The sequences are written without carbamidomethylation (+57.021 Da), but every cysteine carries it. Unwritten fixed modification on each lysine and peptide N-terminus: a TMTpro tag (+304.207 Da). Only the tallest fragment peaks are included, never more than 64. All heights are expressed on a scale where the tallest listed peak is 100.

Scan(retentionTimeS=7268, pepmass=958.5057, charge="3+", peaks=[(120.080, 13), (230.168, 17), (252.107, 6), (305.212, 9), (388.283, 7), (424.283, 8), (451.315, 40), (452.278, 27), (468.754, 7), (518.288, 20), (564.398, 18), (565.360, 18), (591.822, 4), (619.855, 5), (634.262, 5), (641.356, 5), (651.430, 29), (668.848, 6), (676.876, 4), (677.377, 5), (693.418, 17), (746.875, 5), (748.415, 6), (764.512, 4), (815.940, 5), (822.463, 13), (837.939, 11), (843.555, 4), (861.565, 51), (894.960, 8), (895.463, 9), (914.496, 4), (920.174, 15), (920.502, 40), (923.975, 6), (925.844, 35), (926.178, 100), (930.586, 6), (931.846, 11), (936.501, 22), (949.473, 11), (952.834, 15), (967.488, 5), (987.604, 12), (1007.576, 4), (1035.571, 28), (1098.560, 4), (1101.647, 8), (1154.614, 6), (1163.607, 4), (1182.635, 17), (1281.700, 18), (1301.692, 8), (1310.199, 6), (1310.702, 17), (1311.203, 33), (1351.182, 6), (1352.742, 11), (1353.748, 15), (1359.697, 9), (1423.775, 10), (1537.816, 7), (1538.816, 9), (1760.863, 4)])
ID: FIQENVFVAANHNGS[+79.9663]PLSIK (99%)
Molecular formula: C115[13C]14H204N29[15N]4O38P
Explained intensity: 70%
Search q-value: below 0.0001
Protein: Uridine 5'-monophosphate synthase (UMPS, P11172)
Species: Homo sapiens
Residues the ladder does not order: G14-S15
Matched peaks: 120.080 imm. F | 252.107 int. NH | 305.212 tag ion | 424.283 a1 | 451.315 y1 | 452.278 b1 | 564.398 y2 | 565.360 b2 | 619.855 y9-H3PO4++ | 651.430 y3 | 668.848 y9++ | 676.876 y10-H3PO4++ | 677.377 y10-H3PO4++ 13C | 693.418 b3 | 764.512 y4 | 822.463 b4 | 837.939 b12++ | 843.555 y5-H2O | 861.565 y5 | 894.960 b13++ | 895.463 b13++ 13C | 925.844 prec-H3PO4+++ | 926.178 prec-H3PO4+++ 13C | 930.586 y6-H3PO4 | 936.501 b5 | 952.834 prec-NH3+++ | 987.604 y7-H3PO4 | 1007.576 a6 | 1035.571 b6 | 1101.647 y8-H3PO4 | 1182.635 b7 | 1281.700 b8 | 1352.742 b9 | 1353.748 b9 13C | 1423.775 b10 | 1537.816 b11 | 1538.816 b11 13C

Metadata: Species listed for the study: Homo sapiens and Bos taurus. Recorded for this sample: strain: Expi293; material: cell line tryptic peptides; treatment: pooled quench conditions; extract: phosphopeptide enriched (Zr IMAC); pooled channels: Tris, hydroxylamine, methylamine quench. The peptides come from proteins digested with trypsin. Mass spectrometer Orbitrap Ascend, fragmentation HCD.